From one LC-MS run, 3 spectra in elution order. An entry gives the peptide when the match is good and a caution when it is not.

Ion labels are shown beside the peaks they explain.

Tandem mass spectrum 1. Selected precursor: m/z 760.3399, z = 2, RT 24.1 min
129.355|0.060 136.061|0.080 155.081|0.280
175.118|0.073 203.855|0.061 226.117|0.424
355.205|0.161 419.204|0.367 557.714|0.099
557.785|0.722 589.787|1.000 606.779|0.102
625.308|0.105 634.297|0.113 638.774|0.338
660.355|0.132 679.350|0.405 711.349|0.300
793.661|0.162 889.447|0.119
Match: not identified

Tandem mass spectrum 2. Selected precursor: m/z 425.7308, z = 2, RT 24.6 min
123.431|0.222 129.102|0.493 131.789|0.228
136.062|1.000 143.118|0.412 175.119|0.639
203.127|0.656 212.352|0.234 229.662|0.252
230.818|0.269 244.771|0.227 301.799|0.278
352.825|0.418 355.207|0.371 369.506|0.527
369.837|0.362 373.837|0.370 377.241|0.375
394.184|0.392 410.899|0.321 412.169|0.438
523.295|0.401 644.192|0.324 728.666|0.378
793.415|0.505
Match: unknown

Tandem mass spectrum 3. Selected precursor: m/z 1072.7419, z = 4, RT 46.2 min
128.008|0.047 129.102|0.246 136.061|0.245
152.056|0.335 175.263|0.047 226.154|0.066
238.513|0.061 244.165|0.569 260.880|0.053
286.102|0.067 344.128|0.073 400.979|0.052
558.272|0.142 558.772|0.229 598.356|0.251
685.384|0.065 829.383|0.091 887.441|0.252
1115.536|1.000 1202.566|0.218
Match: no peptide assigned

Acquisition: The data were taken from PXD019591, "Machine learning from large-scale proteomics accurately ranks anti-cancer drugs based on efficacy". This sample is of Homo sapiens origin. The sample: material: cancer cell line. Peptides were generated by digestion with trypsin. Measurements were performed with Q Exactive Plus as the instrument.